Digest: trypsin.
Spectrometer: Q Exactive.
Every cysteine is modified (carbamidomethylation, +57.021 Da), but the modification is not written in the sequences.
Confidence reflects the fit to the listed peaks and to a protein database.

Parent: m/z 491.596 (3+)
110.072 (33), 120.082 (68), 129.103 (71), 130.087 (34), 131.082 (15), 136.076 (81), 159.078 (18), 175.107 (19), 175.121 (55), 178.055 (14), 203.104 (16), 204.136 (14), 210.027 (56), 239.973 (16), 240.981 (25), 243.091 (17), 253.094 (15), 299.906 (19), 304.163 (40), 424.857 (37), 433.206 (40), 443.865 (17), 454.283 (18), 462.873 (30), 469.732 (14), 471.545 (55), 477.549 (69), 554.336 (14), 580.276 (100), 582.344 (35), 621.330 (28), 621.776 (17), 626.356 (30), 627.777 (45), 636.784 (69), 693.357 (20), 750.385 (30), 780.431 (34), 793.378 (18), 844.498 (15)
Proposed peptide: GTLKPEPGLFEER
ID confidence: 0.99
Mods: none
Chemical formula: C66H105N17O21
Matched intensity: 33%
Fragment assignments: 120.082 is imm. F, 131.082 is a2, 159.078 is b2, 175.121 is y1, 304.163 is y2, 433.206 is y3, 580.276 is y4, 626.356 is b6, 693.357 is y5, 750.385 is y6, 780.431 is b8